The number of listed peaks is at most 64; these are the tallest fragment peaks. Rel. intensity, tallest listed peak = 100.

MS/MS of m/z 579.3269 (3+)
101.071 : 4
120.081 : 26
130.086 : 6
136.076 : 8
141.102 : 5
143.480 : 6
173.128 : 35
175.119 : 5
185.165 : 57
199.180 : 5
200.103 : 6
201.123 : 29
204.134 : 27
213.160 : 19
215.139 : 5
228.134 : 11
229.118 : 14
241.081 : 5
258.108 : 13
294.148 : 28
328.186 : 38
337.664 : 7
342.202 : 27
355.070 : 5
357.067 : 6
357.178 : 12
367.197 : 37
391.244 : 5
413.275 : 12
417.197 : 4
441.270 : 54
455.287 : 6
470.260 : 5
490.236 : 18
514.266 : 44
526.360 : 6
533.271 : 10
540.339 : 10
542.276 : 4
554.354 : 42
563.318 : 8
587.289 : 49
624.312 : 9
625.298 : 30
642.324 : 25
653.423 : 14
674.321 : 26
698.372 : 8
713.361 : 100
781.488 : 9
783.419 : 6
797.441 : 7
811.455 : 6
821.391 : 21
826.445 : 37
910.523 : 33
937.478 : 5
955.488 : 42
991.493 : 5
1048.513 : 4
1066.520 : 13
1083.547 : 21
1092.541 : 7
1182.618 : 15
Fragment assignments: none
Sequence: none found
Measured neutral mass: 1734.959 Da

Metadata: The sample is from Caenorhabditis elegans. Sample conditions: treatment: BS3 cross-linking; dose: 0.5 mM BS3; extract: in-gel trypsin digest of cross-linked bands. Protein digestion was performed with trypsin. MS used: Orbitrap Ascend.